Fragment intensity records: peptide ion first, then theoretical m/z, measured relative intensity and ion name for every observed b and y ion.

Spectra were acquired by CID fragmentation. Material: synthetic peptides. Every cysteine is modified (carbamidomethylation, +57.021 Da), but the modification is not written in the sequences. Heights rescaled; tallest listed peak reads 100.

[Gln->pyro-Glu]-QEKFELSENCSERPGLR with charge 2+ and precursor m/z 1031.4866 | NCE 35
> 345.224 2 "y3"
> 369.177 9 "b3"
> 442.277 75 "y4"
> 487.727 1 "b8 2+"
> 516.245 17 "b4"
> 544.767 7 "y9 2+"
> 598.378 36 "y5"
> 609.288 5 "y10 2+"
> 624.764 1 "b10 2+"
> 645.288 16 "b5"
> 652.804 5 "y11 2+"
> 668.280 2 "b11 2+"
> 709.346 71 "y12 2+"
> 727.421 4 "y6"
> 732.801 8 "b12 2+"
> 758.372 13 "b6"
> 773.868 10 "y13 2+"
> 810.852 3 "b13 2+"
> 814.453 7 "y7"
> 845.404 5 "b7"
> 847.402 27 "y14 2+"
> 859.378 2 "b14 2+"
> 887.889 2 "b15 2+"
> 911.449 100 "y15 2+"
> 944.431 10 "b16 2+"
> 974.484 16 "y8"
> 975.971 8 "y16 2+"
> 1088.527 41 "y9"
> 1217.569 5 "y10"
> 1248.520 3 "b10"
> 1304.601 7 "y11"
> 1335.552 2 "b11"
> 1417.685 8 "y12"
> 1464.595 18 "b12"
> 1546.728 1 "y13"
> 1620.696 44 "b13"
> 1774.770 3 "b15"
> 1887.854 22 "b16"

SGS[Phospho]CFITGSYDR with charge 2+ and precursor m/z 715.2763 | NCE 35
> 290.146 4 "y2"
> 312.059 2 "b3"
> 406.201 1 "y7 2+"
> 453.209 14 "y3"
> 472.090 4 "b4"
> 479.735 1 "y8 2+"
> 540.241 12 "y4"
> 559.750 7 "y9 2+"
> 597.263 49 "y5"
> 619.158 1 "b5"
> 643.250 5 "y10 2+"
> 671.760 7 "y11 2+"
> 698.310 100 "y6"
> 732.242 2 "b6"
> 811.394 20 "y7"
> 833.290 4 "b7"
> 958.463 7 "y8"
> 977.343 2 "b9"
> 1118.494 3 "y9"
> 1255.434 2 "b11"

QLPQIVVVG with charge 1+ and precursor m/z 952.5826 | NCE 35
> 339.203 3 "b3"
> 580.345 5 "b5"
> 679.414 20 "b6"
> 711.440 23 "y7"
> 778.482 48 "b7"
> 824.524 1 "y8"
> 877.551 100 "b8"

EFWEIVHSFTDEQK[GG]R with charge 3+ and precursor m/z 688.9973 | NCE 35
> 273.161 2 "y3 2+"
> 277.118 9 "b2"
> 337.683 13 "y4 2+"
> 395.196 15 "y5 2+"
> 417.257 39 "y2"
> 445.720 80 "y6 2+"
> 463.198 5 "b3"
> 471.229 2 "b7 2+"
> 514.745 1 "b8 2+"
> 519.254 7 "y7 2+"
> 545.315 43 "y3"
> 562.770 21 "y8 2+"
> 588.280 6 "b9 2+"
> 592.240 8 "b4"
> 631.300 100 "y9 2+"
> 638.803 14 "b10 2+"
> 674.358 27 "y4"
> 680.834 53 "y10 2+"
> 696.317 1 "b11 2+"
> 705.324 4 "b5"
> 737.376 70 "y11 2+"
> 760.838 6 "b12 2+"
> 789.385 47 "y5"
> 801.897 77 "y12 2+"
> 804.393 5 "b6"
> 824.868 4 "b13 2+"
> 890.433 46 "y6"
> 894.937 94 "y13 2+"
> 941.452 4 "b7"
> 945.936 6 "b14 2+"
> 968.471 9 "y14 2+"
> 1028.484 2 "b8"
> 1037.501 5 "y7"
> 1124.533 11 "y8"
> 1175.552 3 "b9"
> 1261.592 2 "y9"
> 1276.600 1 "b10"
> 1391.627 2 "b11"

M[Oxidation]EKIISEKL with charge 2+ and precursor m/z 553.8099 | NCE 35
> 260.197 26 "y2"
> 277.085 9 "b2"
> 351.723 3 "y6 2+"
> 389.239 6 "y3"
> 405.180 11 "b3"
> 415.771 9 "y7 2+"
> 424.215 3 "b7 2+"
> 476.271 42 "y4"
> 480.292 4 "y8 2+"
> 488.263 34 "b8 2+"
> 518.264 31 "b4"
> 589.356 30 "y5"
> 631.348 55 "b5"
> 702.440 26 "y6"
> 718.380 19 "b6"
> 830.535 23 "y7"
> 847.423 100 "b7"
> 959.577 2 "y8"
> 975.518 6 "b8"